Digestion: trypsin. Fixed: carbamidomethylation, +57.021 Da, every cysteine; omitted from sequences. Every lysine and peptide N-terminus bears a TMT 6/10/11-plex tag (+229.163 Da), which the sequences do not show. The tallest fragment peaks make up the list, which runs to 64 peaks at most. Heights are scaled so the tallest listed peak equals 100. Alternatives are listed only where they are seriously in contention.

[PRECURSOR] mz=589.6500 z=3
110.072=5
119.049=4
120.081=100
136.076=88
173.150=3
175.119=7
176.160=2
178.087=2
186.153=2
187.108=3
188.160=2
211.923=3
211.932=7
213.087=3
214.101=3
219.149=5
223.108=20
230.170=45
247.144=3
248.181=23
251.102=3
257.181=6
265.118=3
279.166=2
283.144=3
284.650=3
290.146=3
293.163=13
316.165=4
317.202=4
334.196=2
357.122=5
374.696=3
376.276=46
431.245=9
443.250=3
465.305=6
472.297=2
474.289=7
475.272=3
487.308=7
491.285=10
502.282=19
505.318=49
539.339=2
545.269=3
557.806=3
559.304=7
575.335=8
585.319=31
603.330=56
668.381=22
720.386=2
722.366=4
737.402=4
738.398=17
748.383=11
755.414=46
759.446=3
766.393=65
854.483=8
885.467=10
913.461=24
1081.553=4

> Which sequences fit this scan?
SNATYFVSYEK - confident

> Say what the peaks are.
y1 +K 376.276 | y2 +E 505.318 | y3 +Y 668.381 | y4 +S 755.414 | y5 +V 854.483 | b1 +S 317.202 | b2 +N 431.245 | b3 +A 502.282 | b4 +T 603.330 | b5 +Y 766.393 | b6 +F 913.461 | y2-H2O 487.308 | y4-H2O 737.402 | b4-H2O 585.319 | b5-H2O 748.383 | b8-H2O 1081.553 | a3 474.289 | a4 575.335 | a5 738.398 | a6 885.467 | int VS 187.108 | int FV-CO 219.149 | int SY-CO 223.108 | int FV 247.144 | int SY 251.102 | int TY 265.118 | immonium F 120.081 | immonium Y 136.076 | tag ion 230.170

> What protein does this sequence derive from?
Phycobilisome rod linker polypeptide (Synpcc7942_1049, Q31PE0), residues 242 to 252 (not unique: other genes encoding it, 1).